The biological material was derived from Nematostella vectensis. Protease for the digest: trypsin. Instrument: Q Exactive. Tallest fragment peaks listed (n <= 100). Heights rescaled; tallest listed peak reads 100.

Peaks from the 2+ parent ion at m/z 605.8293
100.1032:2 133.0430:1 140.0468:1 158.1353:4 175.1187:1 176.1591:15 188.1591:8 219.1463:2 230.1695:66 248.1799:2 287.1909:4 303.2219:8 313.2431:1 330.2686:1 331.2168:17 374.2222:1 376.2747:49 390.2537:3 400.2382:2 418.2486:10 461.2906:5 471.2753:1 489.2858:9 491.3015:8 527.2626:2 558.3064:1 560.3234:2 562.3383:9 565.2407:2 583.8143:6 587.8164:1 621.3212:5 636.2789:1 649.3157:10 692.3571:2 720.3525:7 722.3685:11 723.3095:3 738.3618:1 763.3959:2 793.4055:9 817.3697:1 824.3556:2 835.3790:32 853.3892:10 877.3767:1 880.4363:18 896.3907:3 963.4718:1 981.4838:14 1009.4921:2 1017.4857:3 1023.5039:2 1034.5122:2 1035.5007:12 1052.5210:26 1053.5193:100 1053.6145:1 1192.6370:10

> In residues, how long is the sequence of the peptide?
Length: 7 residues.

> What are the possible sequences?
[+229.1629]-TSAC[+57.0215]ADK[+229.1629]
Reliability: very high, 99%

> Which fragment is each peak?
| m/z | ion |
|---|---|
| 376.2747 | y1 |
| 491.3015 | y2 |
| 562.3383 | y3 |
| 722.3685 | y4 |
| 793.4055 | y5 |
| 880.4363 | y6 |
| 331.2168 | b1 |
| 418.2486 | b2 |
| 489.2858 | b3 |
| 649.3157 | b4 |
| 720.3525 | b5 |
| 835.3790 | b6 |
| 400.2382 | b2-H2O |
| 471.2753 | b3-H2O |
| 817.3697 | b6-H2O |
| 303.2219 | a1 |
| 390.2537 | a2 |
| 461.2906 | a3 |
| 621.3212 | a4 |
| 692.3571 | a5 |
| 133.0430 | immonium C(cam) |
| 230.1695 | intact tag |